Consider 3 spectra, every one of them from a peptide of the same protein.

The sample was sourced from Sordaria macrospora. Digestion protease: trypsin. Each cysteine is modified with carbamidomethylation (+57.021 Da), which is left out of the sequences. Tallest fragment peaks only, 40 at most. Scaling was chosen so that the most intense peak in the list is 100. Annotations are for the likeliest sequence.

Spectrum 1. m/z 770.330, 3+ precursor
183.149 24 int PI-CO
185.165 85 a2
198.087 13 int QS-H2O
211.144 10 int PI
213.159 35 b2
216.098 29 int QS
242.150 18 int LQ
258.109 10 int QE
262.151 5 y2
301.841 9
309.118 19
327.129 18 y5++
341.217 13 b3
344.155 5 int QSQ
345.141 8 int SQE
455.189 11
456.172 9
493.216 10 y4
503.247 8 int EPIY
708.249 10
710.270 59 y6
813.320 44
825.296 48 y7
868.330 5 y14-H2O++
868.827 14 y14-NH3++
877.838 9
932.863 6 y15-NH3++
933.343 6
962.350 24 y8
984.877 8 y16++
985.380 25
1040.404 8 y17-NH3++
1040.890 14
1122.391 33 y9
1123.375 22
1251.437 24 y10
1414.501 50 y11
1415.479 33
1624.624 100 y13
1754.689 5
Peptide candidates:
  VLQSQEPIYECHDGCACSR (firm, 99%)

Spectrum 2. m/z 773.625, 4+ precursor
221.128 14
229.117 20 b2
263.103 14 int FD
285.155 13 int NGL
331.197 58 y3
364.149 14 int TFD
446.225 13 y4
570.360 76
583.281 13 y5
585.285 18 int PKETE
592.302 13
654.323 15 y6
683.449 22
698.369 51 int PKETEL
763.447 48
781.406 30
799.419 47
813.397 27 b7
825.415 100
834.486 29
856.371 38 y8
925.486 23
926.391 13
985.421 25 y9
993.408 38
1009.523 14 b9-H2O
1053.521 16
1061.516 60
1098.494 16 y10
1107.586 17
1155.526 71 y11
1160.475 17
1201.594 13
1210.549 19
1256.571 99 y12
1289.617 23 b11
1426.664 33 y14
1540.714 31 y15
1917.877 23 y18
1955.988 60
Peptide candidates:
  DIPKETELTFDYVNGLTGLESDAHDPSK (firm, 99%)

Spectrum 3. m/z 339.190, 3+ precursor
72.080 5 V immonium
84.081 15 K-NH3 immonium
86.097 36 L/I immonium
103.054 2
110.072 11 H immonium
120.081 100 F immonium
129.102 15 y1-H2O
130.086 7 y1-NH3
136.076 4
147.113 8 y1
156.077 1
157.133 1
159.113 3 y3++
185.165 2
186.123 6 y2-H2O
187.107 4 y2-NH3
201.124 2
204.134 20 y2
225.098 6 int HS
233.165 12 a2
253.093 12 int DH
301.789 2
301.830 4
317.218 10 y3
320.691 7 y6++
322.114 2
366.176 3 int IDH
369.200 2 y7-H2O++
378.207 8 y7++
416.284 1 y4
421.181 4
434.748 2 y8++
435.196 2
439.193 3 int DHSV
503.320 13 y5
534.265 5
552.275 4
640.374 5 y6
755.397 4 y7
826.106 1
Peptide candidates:
  FIDHSVIGK (firm, 99%)

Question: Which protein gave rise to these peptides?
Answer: Histone-lysine N-methyltransferase, H3 lysine-9 specific dim-5 (SMACR_07345, A0A8S8ZS32).

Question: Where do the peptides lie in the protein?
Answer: FIDHSVIGK (58-66), VLQSQEPIYECHDGCACSR (131-149), DIPKETELTFDYVNGLTGLESDAHDPSK (285-312).

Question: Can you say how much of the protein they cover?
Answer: The peptides include 56 of the 331 residues of the protein (17%).